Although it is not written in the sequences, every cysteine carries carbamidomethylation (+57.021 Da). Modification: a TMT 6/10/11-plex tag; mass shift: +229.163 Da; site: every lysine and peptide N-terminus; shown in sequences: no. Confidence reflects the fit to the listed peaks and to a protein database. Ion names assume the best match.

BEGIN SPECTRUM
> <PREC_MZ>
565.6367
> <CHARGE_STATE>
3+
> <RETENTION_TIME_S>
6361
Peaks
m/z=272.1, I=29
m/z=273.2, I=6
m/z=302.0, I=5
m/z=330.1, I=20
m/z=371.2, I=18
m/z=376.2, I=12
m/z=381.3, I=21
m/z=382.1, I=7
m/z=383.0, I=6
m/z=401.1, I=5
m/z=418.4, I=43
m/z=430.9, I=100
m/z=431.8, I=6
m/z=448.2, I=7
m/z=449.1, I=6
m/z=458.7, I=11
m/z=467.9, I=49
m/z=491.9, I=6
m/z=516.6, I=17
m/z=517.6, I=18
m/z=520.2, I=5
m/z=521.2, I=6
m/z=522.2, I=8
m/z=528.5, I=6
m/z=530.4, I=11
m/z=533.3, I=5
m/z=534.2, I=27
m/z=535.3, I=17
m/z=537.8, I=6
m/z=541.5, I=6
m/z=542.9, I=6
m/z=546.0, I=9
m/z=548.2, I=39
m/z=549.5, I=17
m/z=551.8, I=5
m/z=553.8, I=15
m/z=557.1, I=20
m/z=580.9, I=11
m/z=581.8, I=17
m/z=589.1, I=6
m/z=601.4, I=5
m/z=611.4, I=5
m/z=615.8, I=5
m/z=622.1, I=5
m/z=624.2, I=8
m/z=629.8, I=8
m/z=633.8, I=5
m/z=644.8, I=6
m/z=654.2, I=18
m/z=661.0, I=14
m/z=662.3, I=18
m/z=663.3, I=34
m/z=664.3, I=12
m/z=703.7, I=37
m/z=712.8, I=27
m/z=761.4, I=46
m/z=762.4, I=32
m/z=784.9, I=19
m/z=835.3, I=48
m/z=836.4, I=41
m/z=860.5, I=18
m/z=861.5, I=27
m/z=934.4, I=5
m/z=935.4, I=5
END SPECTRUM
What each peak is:
272.1,y2
371.2,y3
534.2,y4
663.3,y5
835.3,y7
418.4,y7++
934.4,y8
467.9,y8++
517.6,y9++
624.2,y11++
448.2,b2
662.3,b4
761.4,b5
381.3,b5++
860.5,b6
430.9,b6++
458.7,y8-H2O++
664.3,y5 isotope
Suggested sequence: AFVDVVN(+0.98)GEYVPR
Est. probability: 80%
Observed mass: 1693.888 Da

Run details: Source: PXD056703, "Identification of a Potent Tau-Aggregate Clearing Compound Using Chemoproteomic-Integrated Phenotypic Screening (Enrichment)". Organism(s): Homo sapiens. Sample details: strain: SH-SY5Y; material: cell lysate; extract: streptavidin enrichment of probe-labelled proteins. Digested with trypsin. Instrument and fragmentation method: Orbitrap Fusion Lumos, CID. Fragment tolerance: 0.5 m/z.